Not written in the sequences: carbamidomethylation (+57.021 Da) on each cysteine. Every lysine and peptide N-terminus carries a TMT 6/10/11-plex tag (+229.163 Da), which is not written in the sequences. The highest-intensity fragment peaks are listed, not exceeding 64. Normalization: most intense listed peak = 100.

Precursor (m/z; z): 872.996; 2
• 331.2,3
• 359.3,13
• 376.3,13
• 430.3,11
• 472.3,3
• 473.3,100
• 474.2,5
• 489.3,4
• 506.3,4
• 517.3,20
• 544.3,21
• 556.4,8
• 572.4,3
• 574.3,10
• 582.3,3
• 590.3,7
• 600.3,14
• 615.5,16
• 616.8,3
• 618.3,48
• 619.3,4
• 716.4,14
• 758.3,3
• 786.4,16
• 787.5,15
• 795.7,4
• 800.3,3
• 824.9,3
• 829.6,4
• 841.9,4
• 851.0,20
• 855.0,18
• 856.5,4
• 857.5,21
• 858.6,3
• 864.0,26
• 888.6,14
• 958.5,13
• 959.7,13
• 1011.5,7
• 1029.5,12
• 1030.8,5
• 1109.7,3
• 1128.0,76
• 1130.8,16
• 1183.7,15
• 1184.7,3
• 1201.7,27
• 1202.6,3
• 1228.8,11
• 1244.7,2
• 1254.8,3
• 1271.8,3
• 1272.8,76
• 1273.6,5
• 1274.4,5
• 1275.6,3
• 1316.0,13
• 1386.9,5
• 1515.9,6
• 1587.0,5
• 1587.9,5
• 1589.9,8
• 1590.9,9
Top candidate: EASTPAATATAAPK, probability 99%
Mods: only the fixed ones
Chemical formula: C70[13C]8H131N17[15N]2O25
Calculated monoisotopic mass: 1743.9773 Da
Backbone bonds with an ion: 13 of 13
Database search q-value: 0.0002
Protein match: Uncharacterized protein (PAPYR_2206, A0ABQ8UPT8)
Residues: 128-141
Precursor neutral mass: 1743.977 Da
Peak assignments:
331.2  a1+
359.3  b1+
376.3  y1+
430.3  b2+
473.3  y2+
474.2  y2+ 13C
489.3  a3+
517.3  b3+
544.3  y3+
590.3  a4+
600.3  b4-H2O+
615.5  y4+
618.3  b4+
619.3  b4+ 13C
716.4  y5+
786.4  b6+
829.6  a7+
857.5  b7+
858.6  b7+ 13C
864.0  parent-H2O++
888.6  y7+
958.5  b8+
1011.5  b9-H2O+
1029.5  b9+
1030.8  y9+
1109.7  y10-H2O+
1128.0  y10+
1130.8  b10+
1183.7  b11-H2O+
1184.7  b11-H2O+ 13C
1201.7  b11+
1202.6  b11+ 13C
1228.8  y11+
1244.7  a12+
1254.8  b12-H2O+
1272.8  b12+
1316.0  y12+
1386.9  y13+

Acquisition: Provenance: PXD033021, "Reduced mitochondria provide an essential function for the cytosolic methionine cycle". Sample origin: Paratrimastix pyriformis. Recorded for this sample: material: cells; tmt channels: differential centrifugation subcellular fractions (LOPIT). The digestion used trypsin. Mass spectrometer Orbitrap Fusion, fragmentation CID. Expect fragment mass errors of up to 0.5 m/z.